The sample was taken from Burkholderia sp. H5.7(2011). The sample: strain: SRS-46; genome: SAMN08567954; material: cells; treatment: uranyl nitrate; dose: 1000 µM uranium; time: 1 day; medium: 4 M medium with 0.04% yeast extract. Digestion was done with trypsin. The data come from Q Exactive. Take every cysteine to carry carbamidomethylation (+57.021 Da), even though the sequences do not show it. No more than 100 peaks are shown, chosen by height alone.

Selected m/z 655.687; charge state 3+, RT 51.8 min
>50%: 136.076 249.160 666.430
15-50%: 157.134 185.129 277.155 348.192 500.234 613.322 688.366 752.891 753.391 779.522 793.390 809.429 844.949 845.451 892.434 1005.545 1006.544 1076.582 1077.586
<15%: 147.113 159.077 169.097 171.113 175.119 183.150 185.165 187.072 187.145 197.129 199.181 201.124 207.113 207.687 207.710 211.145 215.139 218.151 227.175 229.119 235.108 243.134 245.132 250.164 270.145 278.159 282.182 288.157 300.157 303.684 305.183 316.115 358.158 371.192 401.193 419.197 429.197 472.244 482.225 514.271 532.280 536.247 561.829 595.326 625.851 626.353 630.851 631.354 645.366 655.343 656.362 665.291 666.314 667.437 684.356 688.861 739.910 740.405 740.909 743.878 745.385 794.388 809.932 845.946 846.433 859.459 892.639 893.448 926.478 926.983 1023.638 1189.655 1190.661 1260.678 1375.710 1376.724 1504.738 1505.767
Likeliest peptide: LYAIEDALALVKECASAK
Reliability: 0.99
Mods: only the fixed ones
Matched intensity: 67%
Bond coverage: 15 of 17
Ion assignments: 147.113 = y1+; 218.151 = y2+; 305.183 = y3+; 536.247 = y5+; 665.291 = y6+; 793.390 = y7+; 1005.545 = y9+; 1076.582 = y10+; 1189.655 = y11+; 595.326 = y11++; 1260.678 = y12+; 630.851 = y12++; 1375.710 = y13+; 688.366 = y13++; 1504.738 = y14+; 752.891 = y14++; 809.429 = y15++; 844.949 = y16++; 926.478 = y17++; 277.155 = b2+; 348.192 = b3+; 201.124 = y2-NH3+; 288.157 = y3-NH3+; 743.878 = y14-H2O++; 249.160 = a2+; 157.134 = int. AI-CO; 159.077 = int. AS; 185.129 = int. AI; 187.072 = int. DA; 207.113 = int. YA-CO; 215.139 = int. IE-CO; 235.108 = int. YA; 243.134 = int. IE; 300.157 = int. DAL; 316.115 = int. EDA; 358.158 = int. IED; 371.192 = int. DALA; 429.197 = int. AIED; 136.076 = imm Y; 250.164 = a2+ isotope; 278.159 = b2+ isotope; 631.354 = y12++ isotope; 688.861 = y13++ isotope; 753.391 = y14++ isotope; 794.388 = y7+ isotope; 809.932 = y15++ isotope; 845.451 = y16++ isotope; 845.946 = y16++ 2nd isotope; 926.983 = y17++ isotope; 1006.544 = y9+ isotope; 1077.586 = y10+ isotope; 1190.661 = y11+ isotope; 1376.724 = y13+ isotope
Another precursor seems to contribute: SSIMLIPPLLAR (2+), giving 175.119 = y1+; 419.197 = b4+; 532.280 = b5+; 645.366 = b6+; 666.430 = y6+; 1023.638 = y9+